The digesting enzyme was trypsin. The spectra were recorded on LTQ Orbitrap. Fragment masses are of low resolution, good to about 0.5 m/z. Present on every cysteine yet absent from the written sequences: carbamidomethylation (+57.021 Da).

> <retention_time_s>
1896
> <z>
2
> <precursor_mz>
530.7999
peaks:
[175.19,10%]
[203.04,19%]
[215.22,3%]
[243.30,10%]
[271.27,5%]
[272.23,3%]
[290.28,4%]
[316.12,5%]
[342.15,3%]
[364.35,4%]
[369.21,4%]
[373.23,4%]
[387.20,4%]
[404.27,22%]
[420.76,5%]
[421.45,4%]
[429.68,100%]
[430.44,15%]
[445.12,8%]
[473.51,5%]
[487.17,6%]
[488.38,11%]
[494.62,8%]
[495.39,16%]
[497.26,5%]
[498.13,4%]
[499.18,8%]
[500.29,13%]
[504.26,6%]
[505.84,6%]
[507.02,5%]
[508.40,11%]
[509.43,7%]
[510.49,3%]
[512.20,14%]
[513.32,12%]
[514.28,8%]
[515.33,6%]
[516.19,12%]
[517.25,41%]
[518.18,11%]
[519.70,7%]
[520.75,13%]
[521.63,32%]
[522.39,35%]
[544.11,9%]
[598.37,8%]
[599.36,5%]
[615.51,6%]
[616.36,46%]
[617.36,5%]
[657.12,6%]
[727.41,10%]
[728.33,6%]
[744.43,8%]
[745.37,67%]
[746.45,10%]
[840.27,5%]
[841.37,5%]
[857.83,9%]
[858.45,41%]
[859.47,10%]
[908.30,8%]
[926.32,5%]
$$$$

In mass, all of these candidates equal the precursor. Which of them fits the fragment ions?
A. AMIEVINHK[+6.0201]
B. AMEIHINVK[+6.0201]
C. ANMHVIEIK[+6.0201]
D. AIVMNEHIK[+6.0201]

(A)

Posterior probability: 0.99
Peak labels: 429.68 (y7++) | 745.37 (y6+) | 616.36 (y5+) | 858.45 (y7+) | 517.25 (y4+) | 521.63 (precursor-H2O++) | 404.27 (y3+) | 203.04 (b2+) | 495.39 (y8++) | 500.29 (y4-NH3+) | 516.19 (a5+) | 518.18 (y4+ 13C) | 727.41 (y6-H2O+) | 746.45 (y6+ 13C) | 859.47 (y7+ 13C) | 544.11 (b5+) | 445.12 (b4+) | 908.30 (b8+) | 598.37 (y5-H2O+) | 617.36 (y5+ 13C) | 841.37 (y7-NH3+) | 316.12 (b3+) | 387.20 (y3-NH3+) | 290.28 (y2+) | 373.23 (y6++)